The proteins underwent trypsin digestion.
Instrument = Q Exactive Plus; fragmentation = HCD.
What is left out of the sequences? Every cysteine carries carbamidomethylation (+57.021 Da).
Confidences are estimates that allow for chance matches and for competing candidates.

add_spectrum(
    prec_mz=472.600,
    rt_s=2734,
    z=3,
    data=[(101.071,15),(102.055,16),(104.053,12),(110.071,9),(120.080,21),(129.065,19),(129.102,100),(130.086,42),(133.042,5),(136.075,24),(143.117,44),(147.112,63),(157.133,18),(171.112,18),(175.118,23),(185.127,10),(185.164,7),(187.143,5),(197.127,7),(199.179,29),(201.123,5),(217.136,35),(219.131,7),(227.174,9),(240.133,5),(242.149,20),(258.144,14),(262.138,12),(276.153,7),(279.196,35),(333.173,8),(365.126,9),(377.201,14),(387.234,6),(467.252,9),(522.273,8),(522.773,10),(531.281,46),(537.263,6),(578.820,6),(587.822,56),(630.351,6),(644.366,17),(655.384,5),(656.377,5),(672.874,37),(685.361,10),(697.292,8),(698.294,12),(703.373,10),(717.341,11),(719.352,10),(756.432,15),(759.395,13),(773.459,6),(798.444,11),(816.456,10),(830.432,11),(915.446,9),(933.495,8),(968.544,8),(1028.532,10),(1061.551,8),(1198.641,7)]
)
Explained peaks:
y1-18	129.10
y1	147.11
y10^2	587.82
y9^2	531.28
y1-17	130.09
y12^2	672.87
b3	242.15
b2	129.07
y11^2	644.37
imm E	102.06
a2	101.07
y3	377.20
y2-18	258.14
y9-17^2	522.77
y8^2	467.25
y9-18^2	522.27
y9	1061.55
y8	933.50
y2	276.15
y10-18^2	578.82
Putative peptide: AGLIQVRTAETEK
How sure: 99%
Modifications: none; Chemical formula: C60H106N18O21; Theoretical neutral mass: 1414.7780 Da; Intensity explained: 48%; Backbone bonds with an ion: 8 of 12; Neutral mass: 1414.778 Da; Stretches of unproven order: V6-E10